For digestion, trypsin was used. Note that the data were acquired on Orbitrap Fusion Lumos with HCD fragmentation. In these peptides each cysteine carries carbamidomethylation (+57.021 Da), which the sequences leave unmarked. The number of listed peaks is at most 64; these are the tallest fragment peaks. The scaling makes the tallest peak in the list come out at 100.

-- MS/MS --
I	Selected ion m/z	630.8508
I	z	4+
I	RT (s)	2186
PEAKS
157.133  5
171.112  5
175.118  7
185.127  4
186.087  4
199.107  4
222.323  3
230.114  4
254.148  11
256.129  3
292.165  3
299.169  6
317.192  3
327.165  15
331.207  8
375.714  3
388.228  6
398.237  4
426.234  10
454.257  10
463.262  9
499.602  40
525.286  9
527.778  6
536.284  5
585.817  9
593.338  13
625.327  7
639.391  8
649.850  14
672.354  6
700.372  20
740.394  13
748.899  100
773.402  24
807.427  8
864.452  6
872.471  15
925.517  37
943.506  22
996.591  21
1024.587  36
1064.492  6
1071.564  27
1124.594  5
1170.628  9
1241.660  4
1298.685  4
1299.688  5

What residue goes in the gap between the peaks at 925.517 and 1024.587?
Here the gap is 99.070, a match for valine (V) with its residue mass of 99.068.

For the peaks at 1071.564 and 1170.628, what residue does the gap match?
The gap amounts to 99.064; the matching residue is valine (V) at residue mass 99.068.

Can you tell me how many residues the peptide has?
25 residues.

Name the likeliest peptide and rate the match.
LRALGQQTGVPTGAVQAVTFHAAAR 0.99

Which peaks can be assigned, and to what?
748.899 y15(2+); 499.602 y15(3+); 925.517 b9; 1024.587 b10; 1071.564 y10; 773.402 y7; 943.506 y9; 996.591 a10; 700.372 y14(2+); 327.165 internal PTGA; 872.471 y8; 649.850 y13(2+); 254.148 internal GVP; 426.234 b8-NH3(2+); 454.257 b9-H2O(2+); 463.262 b9(2+); 1170.628 y11; 525.286 y5; 585.817 y11(2+); 639.391 b6; 175.118 y1; 672.354 y6; 299.169 internal LGQ; 527.778 y10-NH3(2+); 388.228 y4; 536.284 y10(2+); 157.133 internal AL-CO; 1299.688 y13 M+1; 171.112 internal LG; 1241.660 y12; 1298.685 y13; 199.107 internal PT; 185.127 internal AL; 186.087 internal GQ; 230.114 internal QT; 398.237 internal VQAV; 317.192 y3; 256.129 internal PTG; 375.714 b7-NH3(2+)

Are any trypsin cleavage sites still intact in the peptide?
The chain stayed uncut after R2, which makes 1.